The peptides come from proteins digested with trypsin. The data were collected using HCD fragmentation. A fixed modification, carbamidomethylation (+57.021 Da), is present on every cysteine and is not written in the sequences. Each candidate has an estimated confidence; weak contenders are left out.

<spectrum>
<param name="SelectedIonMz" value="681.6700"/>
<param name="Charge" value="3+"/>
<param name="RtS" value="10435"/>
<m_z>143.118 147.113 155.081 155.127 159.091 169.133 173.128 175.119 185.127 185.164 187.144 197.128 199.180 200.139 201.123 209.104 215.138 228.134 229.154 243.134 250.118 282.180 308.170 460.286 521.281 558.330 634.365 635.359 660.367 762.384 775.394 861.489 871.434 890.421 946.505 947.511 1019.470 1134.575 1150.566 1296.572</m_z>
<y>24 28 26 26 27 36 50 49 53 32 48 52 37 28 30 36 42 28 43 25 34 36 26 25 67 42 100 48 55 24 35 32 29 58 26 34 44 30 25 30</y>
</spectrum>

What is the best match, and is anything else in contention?
HAVVNLINYQ[Deamidated]DDAELATR (90%)

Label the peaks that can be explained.
y1 175.119 | b2 209.104 | b3 308.170 | y4 460.286 | b5 521.281 | b6 634.365 | y6 660.367 | y7 775.394 | b8 861.489 | y8 890.421 | y9 1019.470 | y11 1296.572

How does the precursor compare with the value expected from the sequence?
The computed m/z is 681.6762; the error is therefore -9.2 ppm.

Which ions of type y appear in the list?
y1, y4, y6, y7, y8, y9 and y11.

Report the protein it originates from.
Catenin beta-1 (CTNNB1, P35222), residues 134 to 151.